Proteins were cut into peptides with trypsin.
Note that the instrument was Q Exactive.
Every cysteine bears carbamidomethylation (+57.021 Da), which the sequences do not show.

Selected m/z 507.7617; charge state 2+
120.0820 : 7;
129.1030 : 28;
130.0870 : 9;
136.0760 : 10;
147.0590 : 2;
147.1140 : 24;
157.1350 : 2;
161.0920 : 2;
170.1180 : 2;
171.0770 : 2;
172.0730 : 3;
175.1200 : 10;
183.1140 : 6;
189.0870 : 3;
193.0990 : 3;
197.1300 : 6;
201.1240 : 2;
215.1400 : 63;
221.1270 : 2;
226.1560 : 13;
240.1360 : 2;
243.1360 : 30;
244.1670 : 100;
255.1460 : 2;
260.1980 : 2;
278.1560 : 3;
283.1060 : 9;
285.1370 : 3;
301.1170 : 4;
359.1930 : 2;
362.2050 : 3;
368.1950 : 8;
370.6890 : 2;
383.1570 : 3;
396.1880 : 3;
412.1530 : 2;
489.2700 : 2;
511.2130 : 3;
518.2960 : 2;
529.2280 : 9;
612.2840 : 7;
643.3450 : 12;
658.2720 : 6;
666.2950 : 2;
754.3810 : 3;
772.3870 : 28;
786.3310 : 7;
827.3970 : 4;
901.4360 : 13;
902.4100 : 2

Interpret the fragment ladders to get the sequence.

The uncharged mass of the precursor at m/z 507.7617 (2+) is 1013.509 Da.

The y-ion series, read from the C-terminus, with a start of 19.018 (water plus a proton):
y1 147.1140: +128.0962 = K
y2 244.1670: +97.0530 = P
y3 359.1930: +115.0260 = D
y? 643.3450: +284.1520 = perhaps Q + R (order unknown)
y? 772.3870: +129.0420 = E
y? 901.4360: +129.0490 = E
What is left from the last y ion to MH+: 113.08 = L/I

From these steps alone: LEE[gap 284.1520]DPK. L = Leu or Ile.

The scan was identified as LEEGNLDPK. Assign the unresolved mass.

GNL weighs 284.148, for the gap of 284.1520.
Peptide mass: 1013.503 Da (calculated).

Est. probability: 0.99
Explained peaks: 129.1030 = y1-H2O+; 130.0870 = y1-NH3+; 147.1140 = y1+; 172.0730 = int GN; 215.1400 = a2+; 226.1560 = y2-H2O+; 243.1360 = b2+; 244.1670 = y2+; 283.1060 = int EGN-H2O; 301.1170 = int EGN; 359.1930 = y3+; 643.3450 = y6+; 754.3810 = y7-H2O+; 772.3870 = y7+; 901.4360 = y8+